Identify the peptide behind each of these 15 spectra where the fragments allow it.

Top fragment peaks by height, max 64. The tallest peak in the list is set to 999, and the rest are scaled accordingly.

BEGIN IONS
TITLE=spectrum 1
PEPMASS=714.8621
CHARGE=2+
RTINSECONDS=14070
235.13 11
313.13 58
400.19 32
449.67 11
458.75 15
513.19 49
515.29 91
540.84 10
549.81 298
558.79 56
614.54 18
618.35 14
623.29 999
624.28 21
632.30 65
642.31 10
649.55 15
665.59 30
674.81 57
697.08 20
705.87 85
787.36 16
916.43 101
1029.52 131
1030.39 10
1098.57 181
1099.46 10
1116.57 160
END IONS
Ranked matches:
  [+229.1629]-LDNNTELSFF | 99%
Calculated mass: 1427.7136 Da
Bonds covered: 4 of 9
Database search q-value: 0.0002
Peak labels:
- 1098.57: b8-H2O
- 1116.57: b8
- 1029.52: b7
- 916.43: b6
- 705.87: precursor-H2O^2+
- 313.13: y2
- 513.19: y4
- 400.19: y3
- 787.36: b5
- 1030.39: b7 iso1

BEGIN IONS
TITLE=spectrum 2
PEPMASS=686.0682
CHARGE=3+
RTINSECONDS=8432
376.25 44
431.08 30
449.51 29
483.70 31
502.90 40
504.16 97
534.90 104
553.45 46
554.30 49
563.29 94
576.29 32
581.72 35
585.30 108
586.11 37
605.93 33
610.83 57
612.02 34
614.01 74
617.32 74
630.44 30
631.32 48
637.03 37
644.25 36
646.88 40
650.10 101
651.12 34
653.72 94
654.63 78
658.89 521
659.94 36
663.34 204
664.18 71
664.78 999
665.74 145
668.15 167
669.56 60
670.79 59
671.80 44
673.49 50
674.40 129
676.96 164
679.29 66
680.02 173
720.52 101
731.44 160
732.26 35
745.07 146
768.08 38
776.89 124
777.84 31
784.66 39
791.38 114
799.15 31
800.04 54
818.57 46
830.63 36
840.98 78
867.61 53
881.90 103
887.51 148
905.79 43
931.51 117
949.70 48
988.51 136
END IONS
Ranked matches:
  [+229.1629]-M[+15.9949]LTGLGIHTGVNLQK[+229.1629] | 99%
Calculated mass: 2055.1916 Da
Bonds covered: 8 of 14
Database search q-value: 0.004
Peak labels:
- 663.34: b11^2+
- 680.02: precursor-H2O^3+
- 731.44: y4
- 887.51: y6
- 988.51: y7
- 776.89: b13^2+
- 931.51: b7
- 585.30: b9^2+
- 534.90: b8^2+
- 720.52: b12^2+
- 504.16: y2
- 563.29: a3 or y8^2+
- 617.32: y3
- 818.57: b6
- 376.25: y1
- 732.26: y4 iso1

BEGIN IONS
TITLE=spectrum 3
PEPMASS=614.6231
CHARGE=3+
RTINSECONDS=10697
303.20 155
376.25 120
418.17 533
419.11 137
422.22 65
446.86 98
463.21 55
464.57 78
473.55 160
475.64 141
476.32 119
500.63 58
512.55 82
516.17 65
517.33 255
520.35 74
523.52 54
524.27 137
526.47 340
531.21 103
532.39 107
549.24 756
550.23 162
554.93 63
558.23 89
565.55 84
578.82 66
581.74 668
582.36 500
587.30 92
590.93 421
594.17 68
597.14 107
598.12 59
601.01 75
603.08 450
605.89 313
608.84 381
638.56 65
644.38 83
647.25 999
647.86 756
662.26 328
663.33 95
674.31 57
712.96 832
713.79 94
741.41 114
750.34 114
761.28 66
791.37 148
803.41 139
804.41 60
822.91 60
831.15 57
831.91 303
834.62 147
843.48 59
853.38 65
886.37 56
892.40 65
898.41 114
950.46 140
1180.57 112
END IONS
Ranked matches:
  [+229.1629]-MSPEEFTEIMN[+0.9840]QR | 85%
  [+229.1629]-MSPEEFTEIMNQ[+0.9840]R | 10%
Positional isomers that this scan does not fully resolve.
Calculated mass: 1840.8538 Da
Bonds covered: 10 of 12
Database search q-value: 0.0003
Peak labels for the leading candidate:
- 647.25: b9^2+
- 712.96: b10^2+
- 549.24: y4
- 581.74: b8-H2O^2+
- 418.17: y3
- 590.93: b8^2+
- 608.84: precursor-H2O^3+
- 526.47: b7^2+
- 662.26: y5
- 517.33: a3 or b7-H2O^2+
- 550.23: y4 iso1
- 303.20: y2
- 791.37: y6
- 834.62: b12^2+
- 475.64: b6^2+
- 950.46: b6
- 803.41: b5
- 419.11: y3 iso1
- 741.41: y12^2+
- 1180.57: b8
- 531.21: y4-H2O
- 446.86: y7^2+
- 663.33: y5 iso1
- 644.38: y5-H2O
- 520.35: y8^2+
- 761.28: b11-H2O^2+
- 892.40: y7
- 804.41: b5 iso1
- 674.31: b4

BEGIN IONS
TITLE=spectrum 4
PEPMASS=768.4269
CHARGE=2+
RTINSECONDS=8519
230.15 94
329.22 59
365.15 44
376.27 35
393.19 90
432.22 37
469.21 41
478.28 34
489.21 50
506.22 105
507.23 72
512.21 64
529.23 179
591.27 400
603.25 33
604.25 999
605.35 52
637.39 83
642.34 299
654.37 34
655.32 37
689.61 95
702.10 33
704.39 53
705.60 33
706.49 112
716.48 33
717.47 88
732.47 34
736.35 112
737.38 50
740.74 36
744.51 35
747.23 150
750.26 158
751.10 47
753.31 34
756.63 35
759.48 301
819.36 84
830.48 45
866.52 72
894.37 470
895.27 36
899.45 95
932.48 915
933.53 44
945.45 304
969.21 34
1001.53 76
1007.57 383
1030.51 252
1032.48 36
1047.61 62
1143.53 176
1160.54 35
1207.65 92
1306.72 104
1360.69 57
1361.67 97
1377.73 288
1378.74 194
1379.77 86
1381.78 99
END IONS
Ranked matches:
  [+229.1629]-VC[+57.0215]N[+0.9840]LIDSGAK[+229.1629] | 98%
Calculated mass: 1534.8431 Da
Bonds covered: 8 of 9
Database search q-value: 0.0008
Peak labels:
- 604.25: b3
- 932.48: y7
- 591.27: y4
- 945.45: b6
- 759.48: precursor-H2O^2+
- 1030.51: y8-NH3
- 1143.53: b9-NH3
- 706.49: y5
- 1207.65: y9
- 717.47: b4
- 819.36: y6
- 1047.61: y8
- 329.22: b1
- 605.35: b3 iso1
- 489.21: b2
- 830.48: b5
- 933.53: y7 iso1
- 1032.48: b7
- 376.27: y1
- 1160.54: b9

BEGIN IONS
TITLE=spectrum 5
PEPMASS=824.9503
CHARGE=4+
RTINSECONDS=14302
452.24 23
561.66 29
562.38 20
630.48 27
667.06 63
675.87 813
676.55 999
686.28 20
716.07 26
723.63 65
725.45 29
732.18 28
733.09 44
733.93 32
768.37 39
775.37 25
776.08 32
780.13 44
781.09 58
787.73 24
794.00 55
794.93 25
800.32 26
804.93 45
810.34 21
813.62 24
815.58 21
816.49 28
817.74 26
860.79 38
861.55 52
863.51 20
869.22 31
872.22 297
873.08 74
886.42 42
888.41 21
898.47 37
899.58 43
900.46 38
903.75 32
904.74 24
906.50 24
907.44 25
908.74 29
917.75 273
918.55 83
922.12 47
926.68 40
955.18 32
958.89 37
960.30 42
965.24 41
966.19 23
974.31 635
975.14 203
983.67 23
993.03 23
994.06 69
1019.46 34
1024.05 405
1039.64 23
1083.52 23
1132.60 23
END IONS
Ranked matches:
  [+229.1629]-DGSASGTTLLEALDC[+57.0215]ILPPTRPTDK[+229.1629]PL | 90%
Calculated mass: 3295.7739 Da
Bonds covered: 6 of 26
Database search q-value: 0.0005
Peak labels:
- 675.87: y10^2+
- 974.31: b17^2+
- 1024.05: b25^3+
- 917.75: b16^2+ or y14-H2O^2+
- 899.58: y6
- 1019.46: b9
- 906.50: b8
- 1132.60: b10

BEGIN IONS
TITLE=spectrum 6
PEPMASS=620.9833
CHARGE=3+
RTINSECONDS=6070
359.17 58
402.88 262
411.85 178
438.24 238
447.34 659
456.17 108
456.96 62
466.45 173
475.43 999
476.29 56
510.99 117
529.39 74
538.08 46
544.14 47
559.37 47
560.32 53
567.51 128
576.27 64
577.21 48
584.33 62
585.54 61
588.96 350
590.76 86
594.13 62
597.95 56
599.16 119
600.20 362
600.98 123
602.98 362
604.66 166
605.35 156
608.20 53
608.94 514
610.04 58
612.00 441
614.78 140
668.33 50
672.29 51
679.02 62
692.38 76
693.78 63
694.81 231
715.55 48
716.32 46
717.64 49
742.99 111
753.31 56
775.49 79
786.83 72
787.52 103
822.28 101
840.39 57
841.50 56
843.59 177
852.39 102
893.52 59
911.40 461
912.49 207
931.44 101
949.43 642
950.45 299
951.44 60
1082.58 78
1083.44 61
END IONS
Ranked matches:
  [+229.1629]-TTYGTSAPSM[+15.9949]TSAALR as its M+1 isotope | 85%
  another sequence or form | 15%
Calculated mass: 1858.9298 Da
Bonds covered: 9 of 15
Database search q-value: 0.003
Peak labels:
- 475.43: y9^2+
- 949.43: y9
- 911.40: b7
- 950.45: y9 iso1
- 912.49: b7 iso1
- 843.59: b15^2+
- 466.45: y9-H2O^2+
- 604.66: y12^2+
- 614.78: precursor-H2O^3+
- 510.99: y10^2+
- 852.39: y8
- 931.44: y9-H2O
- 822.28: b6-H2O
- 786.83: b14^2+
- 893.52: b7-H2O
- 359.17: y3
- 840.39: b6
- 753.31: b5
- 672.29: b11^2+

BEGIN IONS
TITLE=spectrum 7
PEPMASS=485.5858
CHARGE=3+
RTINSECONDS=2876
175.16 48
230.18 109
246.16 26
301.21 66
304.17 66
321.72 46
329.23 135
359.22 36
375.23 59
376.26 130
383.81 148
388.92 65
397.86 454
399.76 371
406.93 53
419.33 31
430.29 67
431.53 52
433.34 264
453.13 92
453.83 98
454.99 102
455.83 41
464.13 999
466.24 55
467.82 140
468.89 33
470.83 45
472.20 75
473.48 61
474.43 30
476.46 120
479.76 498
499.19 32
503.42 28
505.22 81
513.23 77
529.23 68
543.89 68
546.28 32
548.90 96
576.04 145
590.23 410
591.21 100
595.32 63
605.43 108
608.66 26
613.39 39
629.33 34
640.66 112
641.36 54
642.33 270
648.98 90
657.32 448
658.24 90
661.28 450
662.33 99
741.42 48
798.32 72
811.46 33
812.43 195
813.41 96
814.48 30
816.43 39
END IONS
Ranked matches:
  [+229.1629]-GGAGGQHAC[+57.0215]AIAR | 99%
Calculated mass: 1453.7411 Da
Bonds covered: 9 of 12
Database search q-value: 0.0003
Peak labels:
- 464.13: y8^2+
- 479.76: precursor-H2O^3+
- 397.86: b7^2+
- 661.28: y6
- 657.32: b6
- 590.23: y5
- 399.76: y7^2+
- 433.34: b8^2+
- 329.23: b6^2+
- 640.66: b12^2+
- 605.43: b11^2+
- 591.21: y5 iso1
- 662.33: y6 iso1
- 548.90: b10^2+
- 658.24: b6 iso1
- 513.23: b9^2+
- 472.20: b4
- 798.32: y7
- 529.23: b5
- 430.29: y4
- 175.16: y1
- 359.22: y3
- 246.16: y2

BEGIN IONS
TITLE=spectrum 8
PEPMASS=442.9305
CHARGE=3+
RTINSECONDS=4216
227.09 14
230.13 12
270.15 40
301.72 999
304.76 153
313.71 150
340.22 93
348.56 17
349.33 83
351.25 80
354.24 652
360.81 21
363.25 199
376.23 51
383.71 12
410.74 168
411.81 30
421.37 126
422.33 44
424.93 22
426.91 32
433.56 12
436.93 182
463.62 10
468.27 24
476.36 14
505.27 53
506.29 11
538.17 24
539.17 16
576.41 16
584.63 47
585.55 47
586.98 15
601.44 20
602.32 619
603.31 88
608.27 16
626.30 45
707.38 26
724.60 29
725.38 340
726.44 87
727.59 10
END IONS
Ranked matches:
  [+229.1629]-THASVPEK[+229.1629] | 99%
Calculated mass: 1325.7709 Da
Bonds covered: 6 of 7
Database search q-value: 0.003
Peak labels:
- 301.72: y3^2+
- 354.24: b5-H2O^2+
- 602.32: y3
- 725.38: b5
- 363.25: b5^2+
- 436.93: precursor-H2O^3+
- 304.76: b4-H2O^2+
- 313.71: b4^2+
- 421.37: y6-H2O^2+
- 603.31: y3 iso1
- 726.44: b5 iso1
- 351.25: y4^2+
- 505.27: y2
- 376.23: y1
- 626.30: b4
- 270.15: b3^2+
- 707.38: b5-H2O
- 468.27: b2
- 506.29: y2 iso1

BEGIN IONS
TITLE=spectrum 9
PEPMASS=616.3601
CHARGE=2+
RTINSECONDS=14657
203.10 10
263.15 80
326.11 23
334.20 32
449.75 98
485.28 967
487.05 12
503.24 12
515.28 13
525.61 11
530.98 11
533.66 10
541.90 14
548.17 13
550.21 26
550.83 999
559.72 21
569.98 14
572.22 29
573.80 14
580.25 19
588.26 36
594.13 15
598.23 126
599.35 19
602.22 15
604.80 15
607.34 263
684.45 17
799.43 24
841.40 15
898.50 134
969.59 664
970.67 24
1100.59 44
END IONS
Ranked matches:
  [+229.1629]-VILEDVAML | 99%
Calculated mass: 1230.7097 Da
Bonds covered: 5 of 8
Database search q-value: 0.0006
Peak labels:
- 969.59: b7
- 607.34: precursor-H2O^2+
- 898.50: b6
- 263.15: y2
- 1100.59: b8
- 334.20: y3
- 970.67: b7 iso1
- 799.43: b5
- 684.45: b4

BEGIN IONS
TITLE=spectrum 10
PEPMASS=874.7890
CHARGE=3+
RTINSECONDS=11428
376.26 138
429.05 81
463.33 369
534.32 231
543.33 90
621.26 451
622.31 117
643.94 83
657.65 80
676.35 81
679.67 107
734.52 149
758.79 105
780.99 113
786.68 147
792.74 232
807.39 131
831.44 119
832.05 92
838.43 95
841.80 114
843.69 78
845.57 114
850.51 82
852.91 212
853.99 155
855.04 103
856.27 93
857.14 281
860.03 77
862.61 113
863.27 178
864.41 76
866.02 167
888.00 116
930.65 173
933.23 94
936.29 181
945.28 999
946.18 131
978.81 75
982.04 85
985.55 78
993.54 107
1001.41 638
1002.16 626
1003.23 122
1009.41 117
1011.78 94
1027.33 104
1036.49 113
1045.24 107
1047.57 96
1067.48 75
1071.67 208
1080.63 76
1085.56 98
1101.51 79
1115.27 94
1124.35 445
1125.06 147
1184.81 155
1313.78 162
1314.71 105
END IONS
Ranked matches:
  [+229.1629]-LGEDNIN[+0.9840]VVEGNEQFISASK[+229.1629] | 65%
  [+229.1629]-LGEDN[+0.9840]INVVEGNEQFISASK[+229.1629] | 20%
  another sequence or form | 15%
Positional isomers that this scan does not fully resolve.
Peak labels for the leading candidate:
- 945.28: b15^2+
- 1001.41: b16^2+
- 621.26: y4
- 1124.35: b19^2+
- 463.33: y2
- 534.32: y3
- 1071.67: b18-H2O^2+
- 1313.78: b10
- 734.52: y5
- 376.26: y1
- 807.39: b13^2+
- 622.31: y4 iso1
- 862.61: b14-H2O^2+
- 1045.24: b17^2+
- 1314.71: b10 iso1
- 1085.56: b8
- 1047.57: y17^2+
- 933.23: y15^2+
- 1115.27: b19-H2O^2+
- 657.65: b10^2+
- 1080.63: b18^2+
- 1067.48: b8-H2O

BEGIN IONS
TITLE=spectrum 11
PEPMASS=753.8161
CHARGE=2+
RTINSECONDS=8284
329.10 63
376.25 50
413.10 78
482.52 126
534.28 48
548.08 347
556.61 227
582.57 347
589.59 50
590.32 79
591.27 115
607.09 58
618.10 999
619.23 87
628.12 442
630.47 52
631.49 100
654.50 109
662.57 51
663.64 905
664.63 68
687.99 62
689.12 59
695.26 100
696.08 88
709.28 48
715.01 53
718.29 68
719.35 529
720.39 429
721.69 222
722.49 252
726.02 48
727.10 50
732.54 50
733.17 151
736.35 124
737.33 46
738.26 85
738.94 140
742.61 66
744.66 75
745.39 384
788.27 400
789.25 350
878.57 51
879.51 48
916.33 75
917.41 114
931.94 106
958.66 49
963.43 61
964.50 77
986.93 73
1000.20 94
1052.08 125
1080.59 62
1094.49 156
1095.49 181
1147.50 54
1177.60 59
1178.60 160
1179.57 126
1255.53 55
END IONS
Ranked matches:
  [+229.1629]-MTEQPM[+15.9949]MC[+57.0215]AY | 55%
  another sequence or form | 45%
Peak labels:
- 719.35: b4
- 788.27: y6
- 1094.49: b7
- 591.27: b3
- 413.10: y3
- 916.33: y7
- 963.43: b6

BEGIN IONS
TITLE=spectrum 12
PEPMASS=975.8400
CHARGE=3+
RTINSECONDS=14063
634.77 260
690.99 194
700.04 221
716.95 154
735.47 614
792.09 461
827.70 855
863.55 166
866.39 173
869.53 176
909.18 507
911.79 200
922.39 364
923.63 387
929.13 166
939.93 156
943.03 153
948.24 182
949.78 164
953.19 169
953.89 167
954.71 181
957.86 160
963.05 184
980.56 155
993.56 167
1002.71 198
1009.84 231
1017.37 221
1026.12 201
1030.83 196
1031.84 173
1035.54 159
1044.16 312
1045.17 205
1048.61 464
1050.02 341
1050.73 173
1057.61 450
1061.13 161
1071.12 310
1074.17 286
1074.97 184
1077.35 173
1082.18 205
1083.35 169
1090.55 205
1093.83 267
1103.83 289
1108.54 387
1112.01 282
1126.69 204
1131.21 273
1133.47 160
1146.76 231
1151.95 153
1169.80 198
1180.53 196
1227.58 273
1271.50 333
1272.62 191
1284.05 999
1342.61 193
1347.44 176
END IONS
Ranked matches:
  [+229.1629]-ASLLASHGFATLALAYWGYDDLPSR as its M+1 isotope | 99%
Calculated mass: 2923.5071 Da
Bonds covered: 10 of 24
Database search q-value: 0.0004
Peak labels:
- 1284.05: b22^2+
- 827.70: b15^2+
- 735.47: b13^2+
- 909.18: b16^2+
- 792.09: b14^2+
- 1108.54: y9
- 922.39: y8
- 1271.50: y10
- 700.04: b12^2+
- 1169.80: b20^2+
- 1030.83: b18^2+
- 1342.61: y11
- 1272.62: y10 iso1
- 1077.35: y19^2+

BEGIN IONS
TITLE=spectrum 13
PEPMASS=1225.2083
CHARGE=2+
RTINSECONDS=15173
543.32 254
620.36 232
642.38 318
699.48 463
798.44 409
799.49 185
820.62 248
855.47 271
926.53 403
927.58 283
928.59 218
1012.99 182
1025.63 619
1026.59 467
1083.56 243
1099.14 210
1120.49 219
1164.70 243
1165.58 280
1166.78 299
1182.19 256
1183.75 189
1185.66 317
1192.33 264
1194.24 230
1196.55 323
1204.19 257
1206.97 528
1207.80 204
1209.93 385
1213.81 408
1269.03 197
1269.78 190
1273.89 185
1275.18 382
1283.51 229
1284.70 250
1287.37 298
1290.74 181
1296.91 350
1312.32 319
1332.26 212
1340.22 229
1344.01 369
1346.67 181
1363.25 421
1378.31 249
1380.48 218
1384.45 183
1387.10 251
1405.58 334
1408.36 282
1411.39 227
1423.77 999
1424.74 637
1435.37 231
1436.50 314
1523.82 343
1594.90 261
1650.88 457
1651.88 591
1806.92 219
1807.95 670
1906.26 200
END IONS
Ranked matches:
  [+229.1629]-ITVVGVGAVGMAC[+57.0215]AISILMK[+229.1629] as its M+1 isotope | 99%
Calculated mass: 2447.4084 Da
Bonds covered: 11 of 19
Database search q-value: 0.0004
Peak labels:
- 1423.77: y11
- 1424.74: y11 iso1
- 1025.63: b9
- 1026.59: b9 iso1
- 699.48: b5
- 1650.88: y14
- 798.44: b6
- 1213.81: b11
- 926.53: b8
- 642.38: b4
- 927.58: b8 iso1
- 855.47: b7
- 543.32: b3
- 1284.70: b12
- 820.62: y5
- 1164.70: y8
- 620.36: y3
- 1806.92: y16
- 799.49: b6 iso1

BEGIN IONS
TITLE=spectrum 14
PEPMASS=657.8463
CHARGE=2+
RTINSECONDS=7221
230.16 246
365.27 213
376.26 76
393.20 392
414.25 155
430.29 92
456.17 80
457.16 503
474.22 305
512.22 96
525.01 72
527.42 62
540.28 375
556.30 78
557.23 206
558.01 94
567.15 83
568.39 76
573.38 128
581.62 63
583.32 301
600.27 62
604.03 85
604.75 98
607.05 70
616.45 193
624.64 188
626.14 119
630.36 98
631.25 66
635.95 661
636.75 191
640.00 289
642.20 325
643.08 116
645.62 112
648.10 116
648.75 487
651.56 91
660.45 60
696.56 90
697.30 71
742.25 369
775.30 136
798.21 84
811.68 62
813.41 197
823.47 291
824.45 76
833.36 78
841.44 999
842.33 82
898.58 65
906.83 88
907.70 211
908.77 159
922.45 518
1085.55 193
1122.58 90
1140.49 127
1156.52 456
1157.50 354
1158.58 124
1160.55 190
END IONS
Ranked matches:
  [+229.1629]-YFDSVPTTR | 99%
Calculated mass: 1313.6819 Da
Bonds covered: 6 of 8
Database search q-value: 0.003
Peak labels:
- 841.44: b5
- 922.45: y8
- 648.75: precursor-H2O^2+
- 393.20: b1
- 540.28: b2
- 742.25: b4
- 474.22: y4
- 823.47: b5-H2O
- 365.27: a1
- 813.41: a5
- 775.30: y7
- 573.38: y5
- 1140.49: b8
- 512.22: a2
- 1122.58: b8-H2O
- 842.33: b5 iso1
- 556.30: y5-NH3
- 824.45: b5-H2O iso1
- 660.45: y6

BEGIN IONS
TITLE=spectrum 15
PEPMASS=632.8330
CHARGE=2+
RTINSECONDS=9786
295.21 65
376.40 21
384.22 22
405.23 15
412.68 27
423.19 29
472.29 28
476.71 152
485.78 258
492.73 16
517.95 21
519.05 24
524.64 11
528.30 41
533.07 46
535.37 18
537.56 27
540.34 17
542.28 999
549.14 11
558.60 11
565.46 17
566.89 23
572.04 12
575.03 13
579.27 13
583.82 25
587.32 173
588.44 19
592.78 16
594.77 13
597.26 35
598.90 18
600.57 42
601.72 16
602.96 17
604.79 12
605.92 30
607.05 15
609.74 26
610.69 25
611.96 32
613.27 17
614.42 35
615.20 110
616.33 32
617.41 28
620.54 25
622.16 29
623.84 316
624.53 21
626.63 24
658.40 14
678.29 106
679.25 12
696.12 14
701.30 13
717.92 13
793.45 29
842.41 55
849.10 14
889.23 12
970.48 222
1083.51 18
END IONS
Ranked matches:
  [+229.1629]-EIDPGTQLY | 99%
Calculated mass: 1263.6550 Da
Bonds covered: 4 of 8
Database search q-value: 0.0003
Peak labels:
- 623.84: precursor-H2O^2+
- 970.48: b7
- 587.32: b3
- 678.29: y6
- 295.21: y2
- 842.41: b6
- 793.45: y7
- 423.19: y3
- 472.29: b2
- 588.44: b3 iso1
- 679.25: y6 iso1

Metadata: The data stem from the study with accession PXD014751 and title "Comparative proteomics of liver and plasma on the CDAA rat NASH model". The material is from Rattus norvegicus. Sample details: strain: Han Wistar (RjHan:WI); time: 12 weeks on diet; diet: CDAA and CSAA animals mixed in one TMT plex. The peptides result from digestion with trypsin. Recorded with CID fragmentation (instrument: Orbitrap Fusion Lumos). The fragment scans are low resolution (about ±0.5 m/z).